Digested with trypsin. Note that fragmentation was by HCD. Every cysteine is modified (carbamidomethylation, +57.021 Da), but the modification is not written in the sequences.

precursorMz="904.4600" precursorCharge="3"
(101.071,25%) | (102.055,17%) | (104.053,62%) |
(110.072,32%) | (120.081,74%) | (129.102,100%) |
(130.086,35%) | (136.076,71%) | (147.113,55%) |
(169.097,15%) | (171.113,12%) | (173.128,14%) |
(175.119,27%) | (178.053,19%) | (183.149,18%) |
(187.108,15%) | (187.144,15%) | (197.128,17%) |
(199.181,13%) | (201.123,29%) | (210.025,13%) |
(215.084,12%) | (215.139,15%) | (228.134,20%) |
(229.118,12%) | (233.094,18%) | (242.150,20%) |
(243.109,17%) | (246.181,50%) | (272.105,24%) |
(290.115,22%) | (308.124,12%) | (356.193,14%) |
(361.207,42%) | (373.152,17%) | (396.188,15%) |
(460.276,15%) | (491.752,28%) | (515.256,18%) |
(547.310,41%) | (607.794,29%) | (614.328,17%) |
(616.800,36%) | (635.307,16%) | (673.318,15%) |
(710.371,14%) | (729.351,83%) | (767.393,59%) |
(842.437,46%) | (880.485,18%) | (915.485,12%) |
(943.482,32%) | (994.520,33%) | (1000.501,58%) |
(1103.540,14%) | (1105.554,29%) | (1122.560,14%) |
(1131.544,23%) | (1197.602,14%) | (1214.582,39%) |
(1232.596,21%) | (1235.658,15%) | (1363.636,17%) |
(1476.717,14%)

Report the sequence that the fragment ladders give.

Precursor: m/z 904.4600; charge: 3+; neutral mass: 2710.358 Da.

y series (read from the C-terminus; start 19.018, water plus a proton):
y1 147.113: +128.095 = K
y2 246.181: +99.068 = V
y3 361.207: +115.026 = D
y4 460.276: +99.069 = V
y5 547.310: +87.034 = S
y6 710.371: +163.061 = Y
y7 767.393: +57.022 = G
y9 994.520: +227.127 = a gap that could be A + R, or L/I + N, or Q + V
y11 1235.658: +241.138 = a gap that could be L/I + Q
Mass difference, last y ion to MH+: 1475.71 = an unassigned stretch

b ladder from the N-terminus, baseline proton = 1.007:
b? 515.256: +514.249 = an unassigned stretch
b? 614.328: +99.072 = V
b? 729.351: +115.023 = D
b? 842.437: +113.086 = L/I
b? 943.482: +101.045 = T
b? 1000.501: +57.019 = G
b? 1131.544: +131.043 = M
b? 1232.596: +101.052 = T
b? 1363.636: +131.040 = M
b? 1476.717: +113.081 = L/I

Putting the steps together: (514.249 Da)VDLTGMTML(241.138 Da)(227.127 Da)GYSVDVK. This is not a full sequence. L = Leu or Ile.

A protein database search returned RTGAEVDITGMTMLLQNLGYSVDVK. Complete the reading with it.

514.249 Da is RTGAE, whose residues add up to 514.250.
241.138 Da is LQ, whose residues add up to 241.143.
227.127 Da is NL, whose residues add up to 227.127.
Its calculated mass is 2710.367 Da, and the precursor gives 2710.358.

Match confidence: 0.99
Marked peaks: immonium Q 101.071; immonium E 102.055; immonium M 104.053; y1-H2O 129.102; y1-NH3 130.086; immonium Y 136.076; y1 147.113; int(SV-H2O) 169.097; int(LG) 171.113; int(SV) 187.108; int(IT-CO) 187.144; int(IT-H2O) 197.128; int(EV-CO) 201.123; int(MT-H2O) 215.084; int(IT) 215.139; int(NL) 228.134; int(EV) 229.118; int(MT) 233.094; int(LQ) 242.150; int(QN) 243.109; y2 246.181; int(TGM-H2O) 272.105; int(TGM) 290.115; int(GYS) 308.124; int(LQN) 356.193; y3 361.207; y4 460.276; b10-H2O^2 491.752; b5 515.256; y5 547.310; b12-H2O^2 607.794; b6 614.328; b12^2 616.800; b13-H2O^2 673.318; y6 710.371; b7 729.351; y7 767.393; b8 842.437; a9 915.485; b9 943.482; y9 994.520; b10 1000.501; y10-NH3 1105.554; b11 1131.544; b12-H2O 1214.582; b12 1232.596; y11 1235.658; b13 1363.636; b14 1476.717